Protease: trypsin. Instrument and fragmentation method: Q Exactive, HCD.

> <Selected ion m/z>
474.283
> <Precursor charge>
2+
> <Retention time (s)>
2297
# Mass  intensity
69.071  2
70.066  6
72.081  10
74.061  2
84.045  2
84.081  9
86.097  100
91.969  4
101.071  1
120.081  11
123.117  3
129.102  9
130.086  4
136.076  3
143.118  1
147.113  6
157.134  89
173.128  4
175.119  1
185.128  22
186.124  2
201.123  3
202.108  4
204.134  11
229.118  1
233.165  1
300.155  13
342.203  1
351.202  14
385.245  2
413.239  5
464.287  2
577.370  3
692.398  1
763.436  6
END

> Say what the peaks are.
147.113 y1, 204.134 y2, 351.202 y3, 464.287 y4, 692.398 y6, 763.436 y7, 185.128 b2, 129.102 y1-H2O, 130.086 y1-NH3, 186.124 y2-H2O, 157.134 a2, 201.123 internal-EV-CO, 229.118 internal-EV, 300.155 internal-AEV, 342.203 internal-EVL, 413.239 internal-IAEV, 72.081 imm V, 84.045 imm E-H2O, 84.081 imm K-NH3, 86.097 imm L/I, 120.081 imm F

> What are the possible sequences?
AIAEVLFGK [0.99]

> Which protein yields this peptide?
Fibronectin type III-like domain-containing protein (Q45158, Butyrivibrio fibrisolvens), residues 254 to 262.

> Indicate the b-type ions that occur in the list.
b2.

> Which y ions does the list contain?
y1, y2, y3, y4, y6 and y7.